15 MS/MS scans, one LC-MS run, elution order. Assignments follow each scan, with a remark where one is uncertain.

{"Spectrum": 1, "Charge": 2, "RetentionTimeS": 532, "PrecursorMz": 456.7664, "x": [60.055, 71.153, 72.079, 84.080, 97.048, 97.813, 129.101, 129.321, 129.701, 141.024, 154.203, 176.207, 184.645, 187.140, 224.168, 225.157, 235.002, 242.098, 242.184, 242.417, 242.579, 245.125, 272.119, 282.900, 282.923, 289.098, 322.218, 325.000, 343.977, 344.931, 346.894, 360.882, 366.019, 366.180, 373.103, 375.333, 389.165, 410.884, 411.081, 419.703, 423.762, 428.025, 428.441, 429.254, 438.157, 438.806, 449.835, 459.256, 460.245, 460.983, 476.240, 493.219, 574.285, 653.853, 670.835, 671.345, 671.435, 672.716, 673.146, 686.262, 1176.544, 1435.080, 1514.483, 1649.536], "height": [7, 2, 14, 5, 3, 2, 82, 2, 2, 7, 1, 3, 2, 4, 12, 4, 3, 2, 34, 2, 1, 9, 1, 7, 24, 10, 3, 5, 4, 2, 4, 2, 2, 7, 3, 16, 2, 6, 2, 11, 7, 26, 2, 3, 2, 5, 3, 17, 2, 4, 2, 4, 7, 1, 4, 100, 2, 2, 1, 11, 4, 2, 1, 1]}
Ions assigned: 84.08 imm. K-NH3 | 225.16 b2-NH3 | 242.18 b2 | 322.22 b3-NH3 | 460.25 y4 | 574.29 y5 | 671.35 y6
Match: KLPNS(+27.99)LGR - 15%; else KLPNS(+27.99)IGR - 15%

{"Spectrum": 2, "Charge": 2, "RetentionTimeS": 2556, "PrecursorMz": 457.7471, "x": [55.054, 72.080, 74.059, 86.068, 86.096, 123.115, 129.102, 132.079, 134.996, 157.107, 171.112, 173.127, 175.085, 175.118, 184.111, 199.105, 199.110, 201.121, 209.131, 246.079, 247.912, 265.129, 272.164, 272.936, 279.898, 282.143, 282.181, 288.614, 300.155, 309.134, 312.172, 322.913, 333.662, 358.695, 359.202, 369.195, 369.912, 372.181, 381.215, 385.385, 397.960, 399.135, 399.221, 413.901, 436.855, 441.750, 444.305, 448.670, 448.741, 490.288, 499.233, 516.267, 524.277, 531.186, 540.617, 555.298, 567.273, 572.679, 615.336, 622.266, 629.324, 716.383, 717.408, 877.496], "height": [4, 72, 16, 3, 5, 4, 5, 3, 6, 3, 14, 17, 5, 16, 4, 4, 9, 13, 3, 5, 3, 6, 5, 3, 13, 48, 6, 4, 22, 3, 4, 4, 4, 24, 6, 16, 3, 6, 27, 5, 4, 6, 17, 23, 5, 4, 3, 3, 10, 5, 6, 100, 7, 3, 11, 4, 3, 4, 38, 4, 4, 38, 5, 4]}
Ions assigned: 72.08 imm. V | 74.06 imm. T | 157.11 y1-H2O | 171.11 a2 | 173.13 VT-CO internal | 175.12 y1 | 199.11 b2 | 201.12 VT internal | 272.16 a3 | 282.14 b3-H2O | 300.16 b3 | 312.17 y2 | 358.70 y6(2+) | 369.20 y3 | 381.22 b4-H2O | 399.22 b4 | 448.74 precursor-H2O(2+) | 499.23 y4-NH3 | 516.27 y4 | 615.34 y5 | 716.38 y6
Match: (+27.99)-AVTVFGHR - 85%
Modified residues: formylation on the N-terminus; Precursor error: +2.9 ppm; Bonds covered: 6 of 7; Order not shown by the fragments: A1-V2

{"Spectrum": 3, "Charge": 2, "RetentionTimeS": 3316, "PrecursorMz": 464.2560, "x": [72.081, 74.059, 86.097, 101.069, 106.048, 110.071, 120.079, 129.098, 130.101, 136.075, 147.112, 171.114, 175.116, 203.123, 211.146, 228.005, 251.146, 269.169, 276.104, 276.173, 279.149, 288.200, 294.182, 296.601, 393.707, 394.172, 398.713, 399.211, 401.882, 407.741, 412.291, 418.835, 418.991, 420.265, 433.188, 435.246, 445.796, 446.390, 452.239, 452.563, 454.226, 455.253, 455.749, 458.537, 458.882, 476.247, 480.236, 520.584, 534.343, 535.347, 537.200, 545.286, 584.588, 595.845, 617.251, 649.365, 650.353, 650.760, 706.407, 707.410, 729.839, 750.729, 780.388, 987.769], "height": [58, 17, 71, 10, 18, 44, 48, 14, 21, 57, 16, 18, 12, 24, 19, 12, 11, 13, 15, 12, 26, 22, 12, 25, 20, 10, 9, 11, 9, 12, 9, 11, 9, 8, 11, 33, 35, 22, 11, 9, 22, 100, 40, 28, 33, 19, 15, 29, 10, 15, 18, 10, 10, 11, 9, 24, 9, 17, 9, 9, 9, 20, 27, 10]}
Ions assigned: none made
Match: no reliable match

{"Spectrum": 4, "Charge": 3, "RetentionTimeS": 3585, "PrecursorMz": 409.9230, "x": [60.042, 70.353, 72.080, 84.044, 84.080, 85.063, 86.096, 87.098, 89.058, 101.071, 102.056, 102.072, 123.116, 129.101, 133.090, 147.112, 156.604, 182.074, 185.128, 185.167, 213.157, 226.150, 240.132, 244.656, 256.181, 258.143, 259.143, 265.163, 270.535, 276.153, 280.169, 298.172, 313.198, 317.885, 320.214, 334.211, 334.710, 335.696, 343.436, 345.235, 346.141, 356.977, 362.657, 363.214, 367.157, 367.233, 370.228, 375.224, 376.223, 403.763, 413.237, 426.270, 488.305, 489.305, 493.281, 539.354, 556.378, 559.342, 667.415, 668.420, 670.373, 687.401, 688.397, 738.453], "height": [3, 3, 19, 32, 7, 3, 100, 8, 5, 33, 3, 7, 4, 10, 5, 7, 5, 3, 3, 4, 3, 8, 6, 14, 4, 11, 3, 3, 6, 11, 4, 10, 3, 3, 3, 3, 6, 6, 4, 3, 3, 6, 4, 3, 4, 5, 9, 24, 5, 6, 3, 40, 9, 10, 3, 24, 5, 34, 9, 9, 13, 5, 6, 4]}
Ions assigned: none made
Match: unknown

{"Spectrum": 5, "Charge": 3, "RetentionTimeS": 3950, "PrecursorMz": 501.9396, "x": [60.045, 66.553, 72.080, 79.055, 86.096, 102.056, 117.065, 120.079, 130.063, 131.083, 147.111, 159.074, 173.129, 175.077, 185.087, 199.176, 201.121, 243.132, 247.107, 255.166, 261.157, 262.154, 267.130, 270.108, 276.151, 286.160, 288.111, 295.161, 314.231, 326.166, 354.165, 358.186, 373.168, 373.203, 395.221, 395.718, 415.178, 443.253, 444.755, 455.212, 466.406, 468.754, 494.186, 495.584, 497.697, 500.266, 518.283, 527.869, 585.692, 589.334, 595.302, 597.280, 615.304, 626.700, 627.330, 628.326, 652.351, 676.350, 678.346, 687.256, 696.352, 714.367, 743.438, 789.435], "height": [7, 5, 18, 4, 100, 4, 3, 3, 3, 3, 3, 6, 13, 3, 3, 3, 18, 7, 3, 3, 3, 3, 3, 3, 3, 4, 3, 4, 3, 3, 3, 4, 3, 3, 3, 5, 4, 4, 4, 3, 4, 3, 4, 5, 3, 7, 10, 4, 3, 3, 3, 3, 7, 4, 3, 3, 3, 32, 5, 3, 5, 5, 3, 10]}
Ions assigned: none made
Match: unidentified

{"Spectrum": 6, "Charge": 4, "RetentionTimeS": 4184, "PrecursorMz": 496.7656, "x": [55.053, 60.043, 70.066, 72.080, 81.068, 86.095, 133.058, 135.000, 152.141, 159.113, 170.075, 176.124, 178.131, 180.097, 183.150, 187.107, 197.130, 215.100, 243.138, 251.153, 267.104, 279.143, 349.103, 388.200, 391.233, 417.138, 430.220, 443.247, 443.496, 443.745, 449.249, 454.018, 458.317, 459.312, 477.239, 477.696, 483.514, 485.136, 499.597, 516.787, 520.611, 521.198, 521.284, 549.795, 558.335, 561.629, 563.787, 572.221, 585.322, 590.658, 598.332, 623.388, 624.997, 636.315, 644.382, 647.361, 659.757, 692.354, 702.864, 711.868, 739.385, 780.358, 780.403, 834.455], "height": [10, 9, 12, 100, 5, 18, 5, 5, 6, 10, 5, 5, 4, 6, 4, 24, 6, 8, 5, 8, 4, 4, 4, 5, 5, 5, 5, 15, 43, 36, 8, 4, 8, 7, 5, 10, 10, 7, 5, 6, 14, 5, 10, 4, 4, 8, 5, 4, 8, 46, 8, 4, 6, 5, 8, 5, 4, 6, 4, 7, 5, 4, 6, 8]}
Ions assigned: none made
Match: not identified

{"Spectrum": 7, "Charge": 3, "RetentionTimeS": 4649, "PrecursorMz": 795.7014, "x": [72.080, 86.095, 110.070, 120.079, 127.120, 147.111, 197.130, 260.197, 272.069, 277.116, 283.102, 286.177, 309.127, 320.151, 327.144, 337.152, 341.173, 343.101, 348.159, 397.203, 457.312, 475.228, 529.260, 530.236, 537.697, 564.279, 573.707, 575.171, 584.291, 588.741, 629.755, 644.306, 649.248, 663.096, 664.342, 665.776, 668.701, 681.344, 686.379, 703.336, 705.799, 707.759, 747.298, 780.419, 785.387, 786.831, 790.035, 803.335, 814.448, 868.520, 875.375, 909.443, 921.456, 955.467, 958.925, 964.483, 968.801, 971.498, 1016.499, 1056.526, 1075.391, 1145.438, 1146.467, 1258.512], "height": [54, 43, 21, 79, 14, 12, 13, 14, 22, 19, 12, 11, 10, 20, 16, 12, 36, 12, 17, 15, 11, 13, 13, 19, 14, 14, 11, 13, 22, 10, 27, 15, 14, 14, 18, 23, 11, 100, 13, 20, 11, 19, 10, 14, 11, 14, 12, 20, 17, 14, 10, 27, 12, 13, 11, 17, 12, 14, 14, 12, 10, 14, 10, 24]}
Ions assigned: 72.08 imm. V | 86.10 imm. L/I | 110.07 imm. H | 120.08 imm. F | 147.11 y1 | 272.07 b2 | 277.12 FE internal | 341.17 y6(2+) | 343.10 b3 | 537.70 b10(2+) | 564.28 y10(2+) | 584.29 y5 | 629.76 b12(2+) | 681.34 y6 | 780.42 y7 | 790.04 precursor-NH3(3+) | 803.34 b15(2+) | 909.44 y8 | 955.47 y18-H2O(2+) | 964.48 y18(2+) | 1056.53 y9 | 1145.44 b11 | 1258.51 b12
Match: C(+57.02)Q(-17.03)ADSGSTHFALAFEVPGGWHK - 75%

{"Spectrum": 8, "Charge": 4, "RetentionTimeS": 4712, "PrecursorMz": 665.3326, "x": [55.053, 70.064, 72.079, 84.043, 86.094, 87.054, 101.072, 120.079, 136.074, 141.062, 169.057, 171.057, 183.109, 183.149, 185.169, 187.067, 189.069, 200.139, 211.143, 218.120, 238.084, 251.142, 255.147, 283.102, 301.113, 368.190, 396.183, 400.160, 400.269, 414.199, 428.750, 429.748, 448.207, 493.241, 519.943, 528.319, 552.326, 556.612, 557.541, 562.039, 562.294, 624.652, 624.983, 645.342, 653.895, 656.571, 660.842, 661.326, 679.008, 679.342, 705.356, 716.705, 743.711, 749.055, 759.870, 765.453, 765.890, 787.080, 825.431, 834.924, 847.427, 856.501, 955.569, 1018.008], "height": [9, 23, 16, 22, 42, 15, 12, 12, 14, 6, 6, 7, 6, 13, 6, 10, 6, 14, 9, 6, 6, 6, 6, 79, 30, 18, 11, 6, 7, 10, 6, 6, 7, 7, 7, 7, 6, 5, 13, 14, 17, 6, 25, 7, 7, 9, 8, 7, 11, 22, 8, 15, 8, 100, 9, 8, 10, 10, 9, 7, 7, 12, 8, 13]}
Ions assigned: 70.06 imm. P | 72.08 imm. V | 84.04 imm. E-H2O | 86.09 imm. L/I | 101.07 imm. Q | 120.08 imm. F | 136.07 imm. Y | 183.15 LP-CO internal | 211.14 LP internal | 255.15 y2-NH3 | 283.10 b3-H2O | 301.11 b3 | 396.18 b4-H2O | 400.16 FHD internal | 400.27 y3 | 414.20 b4 | 428.75 y7(2+) | 493.24 b5-H2O | 528.32 y4 | 556.61 y14(3+) | 624.65 y16(3+) | 660.84 precursor-H2O(4+) | 679.01 y17(3+) | 679.34 y17(3+) iso1 | 716.71 y18(3+) | 749.06 y19(3+) | 765.89 y13(2+) | 825.43 y14-H2O(2+) | 856.50 y7 | 955.57 y8 | 1018.01 y17(2+)
Match: EGNLPLYGFHDPESFVQSIQKPR - 90%
Modified residues: none; Precursor error: -8.5 ppm; Bonds covered: 11 of 22; Order not shown by the fragments: E1-N3, G8-F9, D11-F15, Q17-I19, K21-R23

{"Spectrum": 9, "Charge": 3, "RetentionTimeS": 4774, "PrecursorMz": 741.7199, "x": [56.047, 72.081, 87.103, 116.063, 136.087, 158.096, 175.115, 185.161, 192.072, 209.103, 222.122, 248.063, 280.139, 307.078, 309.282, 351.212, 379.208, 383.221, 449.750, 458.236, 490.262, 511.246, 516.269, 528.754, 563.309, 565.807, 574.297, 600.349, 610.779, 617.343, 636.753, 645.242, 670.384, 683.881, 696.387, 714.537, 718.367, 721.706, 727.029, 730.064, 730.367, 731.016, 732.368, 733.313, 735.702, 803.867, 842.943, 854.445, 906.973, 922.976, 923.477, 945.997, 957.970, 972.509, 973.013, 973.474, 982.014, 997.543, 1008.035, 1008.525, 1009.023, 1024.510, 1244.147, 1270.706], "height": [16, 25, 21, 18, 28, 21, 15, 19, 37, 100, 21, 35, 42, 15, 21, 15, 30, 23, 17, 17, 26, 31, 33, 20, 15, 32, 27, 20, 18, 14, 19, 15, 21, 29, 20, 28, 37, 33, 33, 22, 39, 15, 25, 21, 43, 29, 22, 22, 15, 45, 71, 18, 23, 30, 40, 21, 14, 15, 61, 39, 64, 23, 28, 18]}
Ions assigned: 72.08 imm. V | 209.10 b2 | 280.14 b3 | 351.21 a4 | 379.21 b4 | 449.75 b9(2+) | 516.27 b5 | 563.31 b11(2+) | 735.70 precursor-H2O(3+) | 854.45 y14(2+) | 922.98 y15(2+) | 923.48 y15(2+) iso1 | 972.51 y16(2+) | 973.01 y16(2+) iso1 | 997.54 b10 | 1008.04 y17(2+)
Match: AHAVHPITAVQLEWSLWAR plus a potassium ion in place of a proton (+37.956 Da), site not determined - 40%

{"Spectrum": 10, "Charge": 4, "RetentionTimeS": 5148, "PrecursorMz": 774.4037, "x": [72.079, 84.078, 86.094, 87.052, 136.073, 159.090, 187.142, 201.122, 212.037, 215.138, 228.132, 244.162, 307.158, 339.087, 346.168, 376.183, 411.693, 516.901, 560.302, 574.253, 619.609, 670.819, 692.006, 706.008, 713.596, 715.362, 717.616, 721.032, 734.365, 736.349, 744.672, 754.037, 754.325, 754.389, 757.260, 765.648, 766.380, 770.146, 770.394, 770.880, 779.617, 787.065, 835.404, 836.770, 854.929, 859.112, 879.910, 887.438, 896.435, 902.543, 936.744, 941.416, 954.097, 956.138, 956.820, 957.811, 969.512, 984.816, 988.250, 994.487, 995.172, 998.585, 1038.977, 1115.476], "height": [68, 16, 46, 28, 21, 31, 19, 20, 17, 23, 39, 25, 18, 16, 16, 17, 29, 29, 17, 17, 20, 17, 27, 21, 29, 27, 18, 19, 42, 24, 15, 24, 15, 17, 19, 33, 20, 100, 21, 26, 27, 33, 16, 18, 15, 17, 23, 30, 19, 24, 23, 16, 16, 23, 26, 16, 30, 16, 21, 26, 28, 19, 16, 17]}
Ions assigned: none made
Match: unassigned

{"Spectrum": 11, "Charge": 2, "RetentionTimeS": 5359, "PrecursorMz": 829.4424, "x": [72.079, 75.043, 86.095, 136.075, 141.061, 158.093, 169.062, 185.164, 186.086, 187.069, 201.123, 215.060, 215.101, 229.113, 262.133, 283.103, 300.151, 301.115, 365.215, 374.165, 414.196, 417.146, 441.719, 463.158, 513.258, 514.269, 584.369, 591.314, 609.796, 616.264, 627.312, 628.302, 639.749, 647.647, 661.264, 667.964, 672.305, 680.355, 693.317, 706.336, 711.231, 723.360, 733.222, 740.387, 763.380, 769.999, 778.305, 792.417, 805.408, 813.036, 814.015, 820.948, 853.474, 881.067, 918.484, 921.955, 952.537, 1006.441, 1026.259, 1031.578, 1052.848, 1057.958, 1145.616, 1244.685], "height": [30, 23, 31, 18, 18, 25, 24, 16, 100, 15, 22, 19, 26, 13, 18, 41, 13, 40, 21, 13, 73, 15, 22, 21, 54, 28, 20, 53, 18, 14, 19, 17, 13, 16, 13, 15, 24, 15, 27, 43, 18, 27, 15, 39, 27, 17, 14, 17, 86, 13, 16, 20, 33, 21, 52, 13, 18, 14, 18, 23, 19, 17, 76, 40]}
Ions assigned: none made
Match: unassigned

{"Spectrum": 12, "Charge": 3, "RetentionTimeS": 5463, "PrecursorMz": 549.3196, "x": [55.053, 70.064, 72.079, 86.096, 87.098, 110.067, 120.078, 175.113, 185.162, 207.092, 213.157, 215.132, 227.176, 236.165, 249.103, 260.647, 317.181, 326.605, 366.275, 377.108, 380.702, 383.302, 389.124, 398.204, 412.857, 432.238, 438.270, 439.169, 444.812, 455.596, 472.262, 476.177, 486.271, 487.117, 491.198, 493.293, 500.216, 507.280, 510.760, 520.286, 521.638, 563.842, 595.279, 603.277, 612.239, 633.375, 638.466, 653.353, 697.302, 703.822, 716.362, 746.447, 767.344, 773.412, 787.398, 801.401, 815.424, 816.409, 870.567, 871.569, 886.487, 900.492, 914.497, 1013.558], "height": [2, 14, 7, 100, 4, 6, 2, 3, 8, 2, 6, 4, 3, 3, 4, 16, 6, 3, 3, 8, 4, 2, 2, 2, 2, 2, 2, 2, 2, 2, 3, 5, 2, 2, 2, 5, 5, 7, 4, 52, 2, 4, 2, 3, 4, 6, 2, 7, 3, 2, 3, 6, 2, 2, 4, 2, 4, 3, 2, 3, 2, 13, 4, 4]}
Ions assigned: 70.06 imm. P | 72.08 imm. V | 86.10 imm. L/I | 87.10 imm. L/I iso1 | 185.16 a2 | 213.16 b2 | 227.18 LL internal | 260.65 y4(2+) | 377.11 C(+57.02)SE internal | 476.18 VC(+57.02)SE internal | 520.29 y4 | 633.38 y5 | 746.45 y6 | 787.40 b7 | 900.49 b8 | 1013.56 b9
Match: VLVVC(+57.02)SELLIPTFR - 40%

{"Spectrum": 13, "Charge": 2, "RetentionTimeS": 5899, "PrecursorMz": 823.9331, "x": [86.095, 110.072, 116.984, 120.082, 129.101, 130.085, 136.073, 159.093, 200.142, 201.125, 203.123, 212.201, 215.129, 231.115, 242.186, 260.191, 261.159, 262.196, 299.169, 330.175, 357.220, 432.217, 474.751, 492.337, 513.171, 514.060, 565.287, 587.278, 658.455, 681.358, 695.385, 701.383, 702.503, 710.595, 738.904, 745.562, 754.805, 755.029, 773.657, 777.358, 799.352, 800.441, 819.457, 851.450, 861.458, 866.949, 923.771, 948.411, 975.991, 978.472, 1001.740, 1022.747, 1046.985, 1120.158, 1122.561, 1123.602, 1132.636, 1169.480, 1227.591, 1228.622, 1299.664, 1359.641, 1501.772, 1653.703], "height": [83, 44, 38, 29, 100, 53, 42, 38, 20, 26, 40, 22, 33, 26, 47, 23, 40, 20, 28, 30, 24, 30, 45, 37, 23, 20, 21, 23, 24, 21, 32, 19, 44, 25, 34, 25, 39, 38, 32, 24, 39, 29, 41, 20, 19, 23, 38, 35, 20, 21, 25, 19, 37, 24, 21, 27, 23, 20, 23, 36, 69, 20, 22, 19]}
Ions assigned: 86.10 imm. L/I | 120.08 imm. F | 129.10 y1-H2O | 130.09 y1-NH3 | 136.07 imm. Y | 159.09 imm. W | 231.12 b2-H2O | 242.19 y2-H2O | 299.17 IQG internal | 330.18 b3-H2O | 851.45 y7 | 1228.62 y10 | 1299.66 y11
Match: FTVAELIQGGYWLK, carrying a sodium ion in place of a proton (+21.982 Da) at an undetermined site - 40%

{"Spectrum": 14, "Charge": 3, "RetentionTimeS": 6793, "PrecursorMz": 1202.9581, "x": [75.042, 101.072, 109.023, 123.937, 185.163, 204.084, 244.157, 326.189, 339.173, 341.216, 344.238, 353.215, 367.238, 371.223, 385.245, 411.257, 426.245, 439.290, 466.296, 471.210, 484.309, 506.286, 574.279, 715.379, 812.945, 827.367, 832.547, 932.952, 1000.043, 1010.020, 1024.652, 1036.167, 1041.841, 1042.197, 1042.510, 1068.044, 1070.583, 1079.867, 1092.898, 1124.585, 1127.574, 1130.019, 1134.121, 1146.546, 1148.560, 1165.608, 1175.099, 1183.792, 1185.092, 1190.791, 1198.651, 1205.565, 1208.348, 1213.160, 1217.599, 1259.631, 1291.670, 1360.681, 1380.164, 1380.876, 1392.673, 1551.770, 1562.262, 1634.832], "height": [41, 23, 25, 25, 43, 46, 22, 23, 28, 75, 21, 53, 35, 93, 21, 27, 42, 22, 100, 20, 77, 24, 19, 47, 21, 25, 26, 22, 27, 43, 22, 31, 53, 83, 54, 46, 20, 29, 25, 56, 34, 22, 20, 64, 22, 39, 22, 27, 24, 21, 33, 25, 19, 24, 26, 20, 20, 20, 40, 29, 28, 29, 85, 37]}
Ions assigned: 101.07 imm. Q | 185.16 a2 | 341.22 y3 | 353.22 b4-H2O | 371.22 b4 | 466.30 b5-H2O | 484.31 b5 | 1146.55 y10 | 1259.63 y11 | 1360.68 y12 | 1380.16 y25(2+) | 1562.26 y29(2+)
Match: LVGTIPGPIGTPYEGGVFQIDITLPDGYPFEPPK, carrying a sodium ion in place of a proton (+21.982 Da) at an undetermined site - 40%

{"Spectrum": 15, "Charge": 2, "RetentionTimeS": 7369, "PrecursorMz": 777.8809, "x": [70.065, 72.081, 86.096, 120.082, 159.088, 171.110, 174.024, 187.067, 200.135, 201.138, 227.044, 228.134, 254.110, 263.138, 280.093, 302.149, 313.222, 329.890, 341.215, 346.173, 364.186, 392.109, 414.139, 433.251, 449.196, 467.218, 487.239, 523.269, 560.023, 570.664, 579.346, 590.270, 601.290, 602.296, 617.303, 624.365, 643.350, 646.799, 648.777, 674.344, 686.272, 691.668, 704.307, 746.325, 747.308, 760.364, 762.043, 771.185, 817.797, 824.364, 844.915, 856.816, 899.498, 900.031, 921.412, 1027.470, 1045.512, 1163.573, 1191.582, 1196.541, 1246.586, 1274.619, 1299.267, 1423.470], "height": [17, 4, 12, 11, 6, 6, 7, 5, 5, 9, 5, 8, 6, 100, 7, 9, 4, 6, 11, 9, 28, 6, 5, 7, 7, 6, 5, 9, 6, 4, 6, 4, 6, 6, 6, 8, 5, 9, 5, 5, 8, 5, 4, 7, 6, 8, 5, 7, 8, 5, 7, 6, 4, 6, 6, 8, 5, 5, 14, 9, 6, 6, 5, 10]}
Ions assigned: 70.07 imm. P | 86.10 imm. L/I | 120.08 imm. F | 228.13 b2 | 263.14 y2 | 313.22 a3 | 341.22 b3 | 346.17 y3-H2O | 364.19 y3 | 602.30 b5 | 1027.47 b9-NH3 | 1163.57 a10 | 1191.58 b10 | 1196.54 y10-H2O | 1274.62 b11-H2O
Match: NILTC(+57.02)LEEAFTPF - 75%

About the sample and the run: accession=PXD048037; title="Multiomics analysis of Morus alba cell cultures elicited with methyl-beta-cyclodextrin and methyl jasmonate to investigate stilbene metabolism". The analysed material came from Morus alba. Recorded for this sample: material: suspension culture cells; extract: total protein, phenol extraction, tryptic digest; time: 72 h. The proteins had been digested by trypsin. The mass spectrometer used was 6550 iFunnel Q-TOF LC/MS, with CID as the fragmentation method.